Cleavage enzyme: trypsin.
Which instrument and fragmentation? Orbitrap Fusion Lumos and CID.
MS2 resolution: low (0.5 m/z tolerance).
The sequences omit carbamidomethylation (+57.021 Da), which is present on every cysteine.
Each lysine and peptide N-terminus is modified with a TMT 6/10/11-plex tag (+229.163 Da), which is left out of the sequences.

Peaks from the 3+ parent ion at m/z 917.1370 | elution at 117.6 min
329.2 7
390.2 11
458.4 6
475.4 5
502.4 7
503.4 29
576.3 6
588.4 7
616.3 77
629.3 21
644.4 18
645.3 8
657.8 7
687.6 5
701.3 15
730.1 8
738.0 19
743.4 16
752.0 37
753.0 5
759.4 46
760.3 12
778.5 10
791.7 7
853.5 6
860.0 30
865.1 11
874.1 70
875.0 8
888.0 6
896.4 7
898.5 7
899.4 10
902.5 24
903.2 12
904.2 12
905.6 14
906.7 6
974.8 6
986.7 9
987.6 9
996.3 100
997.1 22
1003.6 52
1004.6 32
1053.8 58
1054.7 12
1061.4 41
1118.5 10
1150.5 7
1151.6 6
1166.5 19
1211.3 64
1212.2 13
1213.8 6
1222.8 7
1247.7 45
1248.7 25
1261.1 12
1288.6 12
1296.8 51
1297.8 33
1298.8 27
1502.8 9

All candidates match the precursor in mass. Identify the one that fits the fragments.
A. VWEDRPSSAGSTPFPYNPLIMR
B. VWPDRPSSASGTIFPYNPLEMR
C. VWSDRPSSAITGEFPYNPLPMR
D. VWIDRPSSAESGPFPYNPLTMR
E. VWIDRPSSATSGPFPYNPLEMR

Candidate A. The b and y ion matches total 24 for A, 9 for B, 7 for C, 10 for D and 13 for E.

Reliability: confident
Fragment assignments:
996.3 → y18 2+
616.3 → a3
874.1 → b14 2+
1211.3 → y21 2+
1053.8 → y19 2+
1003.6 → y8
759.4 → b4
1247.7 → y10
1061.4 → b17 2+
752.0 → b12 2+
1004.6 → y8 M+1
1248.7 → y10 M+1
629.3 → y5 or b9 2+
738.0 → y13-H2O 2+
1166.5 → b19 2+
644.4 → b3
743.4 → y6
701.3 → b11 2+
760.3 → b4 M+1
1288.6 → b21 2+
865.1 → b14-H2O 2+
1118.5 → y20 2+
1502.8 → b12
645.3 → b3 M+1
657.8 → b10 2+
1150.5 → y9
329.2 → b1
502.4 → y8 2+
898.5 → b5-NH3
1222.8 → b20 2+
458.4 → b5 2+
1151.6 → y9 M+1
1213.8 → b20-H2O 2+